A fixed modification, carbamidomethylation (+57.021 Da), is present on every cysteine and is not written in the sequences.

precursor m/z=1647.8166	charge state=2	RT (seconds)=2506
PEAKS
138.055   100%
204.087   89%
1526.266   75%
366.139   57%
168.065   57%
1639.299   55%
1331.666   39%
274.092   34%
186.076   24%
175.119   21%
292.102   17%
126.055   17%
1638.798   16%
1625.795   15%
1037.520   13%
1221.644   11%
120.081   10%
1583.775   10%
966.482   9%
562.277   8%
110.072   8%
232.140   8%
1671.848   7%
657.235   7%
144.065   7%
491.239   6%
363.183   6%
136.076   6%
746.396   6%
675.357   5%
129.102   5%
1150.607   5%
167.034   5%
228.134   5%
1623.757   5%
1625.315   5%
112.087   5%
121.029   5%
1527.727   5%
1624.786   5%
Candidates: {"AGDFLEANYMNLQRSYTVAIAGYALAQMGR": "highly likely, 90%"}
Modified residues: none; Chemical formula: C145H224N40O44S2; Theoretical neutral mass: 3293.5962 Da; Mass error: +6.8 ppm; Share of listed intensity explained: 42%; Bonds covered: 15 of 29; Taxon: Homo sapiens; Neutral mass: 3293.619 Da
Peak annotations: 1526.266 [y27++], 1639.299 [precursor-NH3++], 1331.666 [y24++], 175.119 [y1], 1638.798 [precursor-H2O++], 1037.520 [y10], 1221.644 [y12], 120.081 [imm. F], 1583.775 [y28++], 966.482 [y9], 562.277 [y5], 232.140 [y2], 1671.848 [y16], 491.239 [y4], 363.183 [y3], 136.076 [imm. Y], 746.396 [y7], 675.357 [y6], 1150.607 [y11], 228.134 [int(NL)], 1623.757 [b14], 112.087 [imm. R-NH3]

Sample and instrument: The sample originates from Homo sapiens. Sample conditions: material: blood plasma. Protein digestion was performed with trypsin. Fragmented by HCD.